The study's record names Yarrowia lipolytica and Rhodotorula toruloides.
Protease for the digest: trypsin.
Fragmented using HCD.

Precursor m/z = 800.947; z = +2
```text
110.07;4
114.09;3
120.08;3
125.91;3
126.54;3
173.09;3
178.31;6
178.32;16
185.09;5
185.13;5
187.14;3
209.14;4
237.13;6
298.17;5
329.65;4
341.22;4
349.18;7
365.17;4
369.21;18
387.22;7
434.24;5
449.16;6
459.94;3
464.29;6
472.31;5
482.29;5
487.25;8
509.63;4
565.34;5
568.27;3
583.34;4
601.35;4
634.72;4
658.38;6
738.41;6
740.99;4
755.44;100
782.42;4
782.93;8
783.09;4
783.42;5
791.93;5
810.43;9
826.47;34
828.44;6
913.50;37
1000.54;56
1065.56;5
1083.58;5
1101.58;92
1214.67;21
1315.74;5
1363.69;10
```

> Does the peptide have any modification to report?
No.

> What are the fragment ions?
y3 +SSR	349.18
y6 +PLV	658.38
y7 +P	755.44
y8 +A	826.47
y9 +S	913.50
y10 +S	1000.54
y11 +T	1101.58
y12 +L	1214.67
b2 +LA	185.13
b4 +TT	387.22
b6 +LT	601.35
y7-NH3	738.41
y11-H2O	1083.58
b4-H2O	369.21
b5-H2O	482.29
b6-H2O	583.34
b9-H2O	828.44
AT internal	173.09

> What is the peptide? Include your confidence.
  LATTLTSSAPPLVSSR (99%)

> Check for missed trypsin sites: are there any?
None present.